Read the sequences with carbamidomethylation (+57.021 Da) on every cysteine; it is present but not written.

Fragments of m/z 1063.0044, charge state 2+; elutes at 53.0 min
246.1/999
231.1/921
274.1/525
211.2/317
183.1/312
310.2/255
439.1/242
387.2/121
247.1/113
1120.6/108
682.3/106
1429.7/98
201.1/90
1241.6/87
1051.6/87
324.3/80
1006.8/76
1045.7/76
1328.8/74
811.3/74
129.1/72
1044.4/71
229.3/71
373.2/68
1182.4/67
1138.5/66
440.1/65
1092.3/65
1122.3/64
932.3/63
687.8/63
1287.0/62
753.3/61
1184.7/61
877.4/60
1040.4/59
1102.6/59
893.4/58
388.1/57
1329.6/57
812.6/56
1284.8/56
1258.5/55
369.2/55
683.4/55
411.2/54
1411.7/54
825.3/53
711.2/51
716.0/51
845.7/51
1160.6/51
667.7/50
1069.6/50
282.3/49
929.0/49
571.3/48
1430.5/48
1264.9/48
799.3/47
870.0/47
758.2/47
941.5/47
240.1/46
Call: CILPLVTSGDEEEEKDYK
How sure: 99%
Precursor error: +0.5 ppm
Organism: Homo sapiens
Order not fixed by the main ion series: C1-I2, P4-V6, E14-D16, Y17-K18
Matched peaks:
| m/z | ion |
|---|---|
| 310.2 | y2+ |
| 682.3 | y5+ |
| 811.3 | y6+ |
| 1069.6 | y8+ |
| 1184.7 | y9+ |
| 1241.6 | y10+ |
| 1328.8 | y11+ |
| 1429.7 | y12+ |
| 870.0 | y15++ |
| 274.1 | b2+ |
| 387.2 | b3+ |
| 941.5 | b9+ |
| 129.1 | y1-H2O+ |
| 1051.6 | y8-H2O+ |
| 1411.7 | y12-H2O+ |
| 369.2 | b3-H2O+ |
| 246.1 | a2+ |
| 683.4 | y5+ isotope |
| 1329.6 | y11+ isotope |
| 1430.5 | y12+ isotope |

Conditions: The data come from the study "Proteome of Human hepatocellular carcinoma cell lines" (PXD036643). The material is from Homo sapiens. Sample conditions: run type: fraction series; strain: HCCLM3; material: cultured cells; health: hepatocellular carcinoma; medium: DMEM with 10% fetal bovine serum; extract: whole-cell lysate tryptic peptides, high-pH reversed-phase fractionated; fraction: 2. Digest: trypsin. The spectra come from Q Exactive HF, and fragmentation was by HCD. Expect fragment mass errors of up to 0.5 m/z.